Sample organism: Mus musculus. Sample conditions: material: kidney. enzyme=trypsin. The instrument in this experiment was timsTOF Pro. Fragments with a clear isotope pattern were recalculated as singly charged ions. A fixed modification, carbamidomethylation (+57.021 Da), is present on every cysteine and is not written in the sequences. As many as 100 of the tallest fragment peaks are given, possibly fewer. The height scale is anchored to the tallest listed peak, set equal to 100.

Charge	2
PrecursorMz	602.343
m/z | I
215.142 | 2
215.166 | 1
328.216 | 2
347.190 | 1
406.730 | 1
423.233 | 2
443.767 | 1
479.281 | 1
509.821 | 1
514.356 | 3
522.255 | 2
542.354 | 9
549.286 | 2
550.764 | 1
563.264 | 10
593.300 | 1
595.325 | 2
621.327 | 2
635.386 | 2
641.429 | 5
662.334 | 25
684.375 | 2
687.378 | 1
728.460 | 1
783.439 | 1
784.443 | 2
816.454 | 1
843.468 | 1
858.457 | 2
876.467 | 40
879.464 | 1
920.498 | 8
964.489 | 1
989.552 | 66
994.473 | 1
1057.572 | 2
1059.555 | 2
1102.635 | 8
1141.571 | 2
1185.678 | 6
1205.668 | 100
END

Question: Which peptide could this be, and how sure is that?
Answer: TLIK(hib)VSEAEK
Chance of being right: 90%

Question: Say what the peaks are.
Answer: 347.190 y3 | 563.264 y5 | 662.334 y6 | 876.467 y7 | 989.552 y8 | 1102.635 y9 | 215.142 b2 | 542.354 b4 | 641.429 b5 | 728.460 b6 | 1057.572 b9 | 858.457 y7-H2O | 514.356 a4

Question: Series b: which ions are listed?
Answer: b2, b4, b5, b6 and b9.

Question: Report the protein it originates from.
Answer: Endophilin-B2 (Sh3glb2, Q8R3V5), residues 114 to 123.